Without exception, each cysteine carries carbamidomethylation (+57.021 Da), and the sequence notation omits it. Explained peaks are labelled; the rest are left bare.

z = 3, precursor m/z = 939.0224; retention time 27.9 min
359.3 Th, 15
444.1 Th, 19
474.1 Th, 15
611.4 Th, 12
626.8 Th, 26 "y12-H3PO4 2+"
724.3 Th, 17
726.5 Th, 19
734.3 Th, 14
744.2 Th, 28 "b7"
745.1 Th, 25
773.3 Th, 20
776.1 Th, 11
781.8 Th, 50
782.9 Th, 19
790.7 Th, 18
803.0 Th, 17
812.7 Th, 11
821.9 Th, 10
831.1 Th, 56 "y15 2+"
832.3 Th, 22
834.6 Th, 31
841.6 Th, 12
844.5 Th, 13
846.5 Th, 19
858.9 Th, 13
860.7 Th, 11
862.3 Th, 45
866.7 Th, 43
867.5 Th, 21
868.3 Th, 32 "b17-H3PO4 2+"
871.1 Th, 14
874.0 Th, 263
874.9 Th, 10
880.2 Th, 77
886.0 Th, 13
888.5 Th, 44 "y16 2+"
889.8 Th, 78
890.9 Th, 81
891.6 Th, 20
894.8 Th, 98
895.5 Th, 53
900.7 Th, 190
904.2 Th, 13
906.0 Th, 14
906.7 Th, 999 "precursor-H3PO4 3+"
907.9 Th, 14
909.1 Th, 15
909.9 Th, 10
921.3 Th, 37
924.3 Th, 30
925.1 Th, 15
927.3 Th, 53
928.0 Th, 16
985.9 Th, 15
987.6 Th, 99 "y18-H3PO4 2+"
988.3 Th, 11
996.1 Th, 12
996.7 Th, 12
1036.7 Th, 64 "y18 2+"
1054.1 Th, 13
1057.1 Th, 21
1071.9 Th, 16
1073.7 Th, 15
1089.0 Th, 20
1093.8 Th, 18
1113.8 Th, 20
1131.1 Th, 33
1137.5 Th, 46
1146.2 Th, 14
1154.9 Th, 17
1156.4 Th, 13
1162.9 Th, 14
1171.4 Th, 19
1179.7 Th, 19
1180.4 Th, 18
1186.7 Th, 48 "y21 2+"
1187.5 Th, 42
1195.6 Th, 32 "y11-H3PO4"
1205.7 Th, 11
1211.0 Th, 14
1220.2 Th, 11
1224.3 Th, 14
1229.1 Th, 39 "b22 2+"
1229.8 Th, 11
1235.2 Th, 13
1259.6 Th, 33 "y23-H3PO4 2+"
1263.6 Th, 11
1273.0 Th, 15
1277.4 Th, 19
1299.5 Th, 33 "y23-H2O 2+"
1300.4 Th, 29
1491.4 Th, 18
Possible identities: {"AQEDGQDS(+79.97)EDGPRGGSS(+79.97)EELHDSPR": "50%", "AQEDGQDS(+79.97)EDGPRGGS(+79.97)SEELHDSPR": "50%"}
Protein: Hepatoma-derived growth factor-related protein 2 (Hdgfl2, Q3UMU9)
Location: 613-637
Species: Mus musculus
Measured neutral mass: 2814.045 Da

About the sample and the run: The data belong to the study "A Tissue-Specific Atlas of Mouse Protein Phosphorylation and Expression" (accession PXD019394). The specimen is from Mus musculus. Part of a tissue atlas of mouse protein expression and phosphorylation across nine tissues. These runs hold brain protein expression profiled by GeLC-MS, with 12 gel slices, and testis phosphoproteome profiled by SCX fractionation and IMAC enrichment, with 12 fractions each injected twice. The digest was prepared with trypsin. Spectra were acquired by CID fragmentation; the instrument was LTQ Orbitrap. Low-resolution MS/MS; allow 0.5 m/z on fragment masses.